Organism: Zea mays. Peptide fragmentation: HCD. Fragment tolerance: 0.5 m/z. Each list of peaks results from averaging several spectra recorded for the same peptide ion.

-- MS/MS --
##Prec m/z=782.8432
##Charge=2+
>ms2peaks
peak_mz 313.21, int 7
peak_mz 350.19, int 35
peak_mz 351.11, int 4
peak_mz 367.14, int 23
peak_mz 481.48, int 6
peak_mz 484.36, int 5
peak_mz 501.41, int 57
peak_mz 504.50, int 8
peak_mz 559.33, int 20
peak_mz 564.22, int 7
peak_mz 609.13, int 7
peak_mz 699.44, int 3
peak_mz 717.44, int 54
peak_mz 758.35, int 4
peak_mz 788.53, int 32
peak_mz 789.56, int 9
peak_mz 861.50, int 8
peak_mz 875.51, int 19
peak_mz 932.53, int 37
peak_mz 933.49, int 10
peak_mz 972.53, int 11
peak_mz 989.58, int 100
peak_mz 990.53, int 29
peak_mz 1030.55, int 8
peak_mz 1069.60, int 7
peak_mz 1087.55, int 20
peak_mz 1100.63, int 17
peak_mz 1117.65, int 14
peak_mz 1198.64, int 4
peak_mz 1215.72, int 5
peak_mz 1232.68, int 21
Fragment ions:
y4	501.41
y9	1030.55
y10 +G	1087.55
y11 +Q	1215.72
b3 +YAD	350.19
y4-NH3	484.36
y6-H3PO4	717.44
y7-H3PO4	788.53
y8-H3PO4	875.51
y9-H3PO4	932.53
y10-H3PO4	989.58
y10-H2O	1069.60
y11-H3PO4	1117.65
y11-NH3	1198.64
y11-H3PO4(2+)	559.33
y12-H3PO4	1232.68
a6	564.22
b3 isotope	351.11
y7-H3PO4 isotope	789.56
y9-H3PO4 isotope	933.49
y10-H3PO4 isotope	990.53
Match: YADQGGSAFS(+79.97)PTRK
Certainty: high
Alternatives: YADQGGS(+79.97)AFSPTRK (very low)
Same sequence; the site is what is uncertain.
PTMs: phosphorylation on S10; Order taken from the database: Y1-D3, G6-S10, P11-K14